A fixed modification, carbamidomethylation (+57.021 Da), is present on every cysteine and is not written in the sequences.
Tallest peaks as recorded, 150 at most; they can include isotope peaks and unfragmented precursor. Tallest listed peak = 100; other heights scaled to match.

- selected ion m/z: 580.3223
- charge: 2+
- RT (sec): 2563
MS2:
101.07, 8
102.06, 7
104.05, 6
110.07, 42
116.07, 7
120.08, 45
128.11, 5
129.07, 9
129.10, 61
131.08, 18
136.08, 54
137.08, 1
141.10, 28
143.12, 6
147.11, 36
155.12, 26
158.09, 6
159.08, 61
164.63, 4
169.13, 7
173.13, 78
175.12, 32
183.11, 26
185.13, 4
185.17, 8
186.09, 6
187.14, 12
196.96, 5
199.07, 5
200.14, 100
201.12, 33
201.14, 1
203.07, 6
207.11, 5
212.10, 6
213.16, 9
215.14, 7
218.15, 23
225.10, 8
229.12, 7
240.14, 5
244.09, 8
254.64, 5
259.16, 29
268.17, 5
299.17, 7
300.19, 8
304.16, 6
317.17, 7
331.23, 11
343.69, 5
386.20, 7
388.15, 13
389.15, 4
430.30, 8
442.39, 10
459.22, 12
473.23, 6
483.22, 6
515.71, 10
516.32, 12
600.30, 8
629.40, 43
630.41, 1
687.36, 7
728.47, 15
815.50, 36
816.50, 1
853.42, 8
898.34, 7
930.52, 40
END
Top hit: TGADSVLIVER (confidence 0.99)
Mods: none | Precursor error: +4.8 ppm | Bonds covered: 8 of 10 | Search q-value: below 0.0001
Interpreted peaks:
y1 +R: 175.12
y2 +E: 304.16
y4 +IV: 516.32
y5 +L: 629.40
y6 +V: 728.47
y7 +S: 815.50
y8 +D: 930.52
b2 +TG: 159.08
y1-NH3: 158.09
y3-NH3: 386.20
b3-H2O: 212.10
a2: 131.08
int. GAD: 244.09
int. SVL: 300.19
E immonium: 102.06
y5 13C: 630.41
y7 13C: 816.50

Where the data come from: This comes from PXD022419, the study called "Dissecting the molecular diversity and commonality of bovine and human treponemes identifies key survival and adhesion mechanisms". Conditions of this sample: material: cell pellet. Enzyme: trypsin. Spectra were acquired on Q Exactive.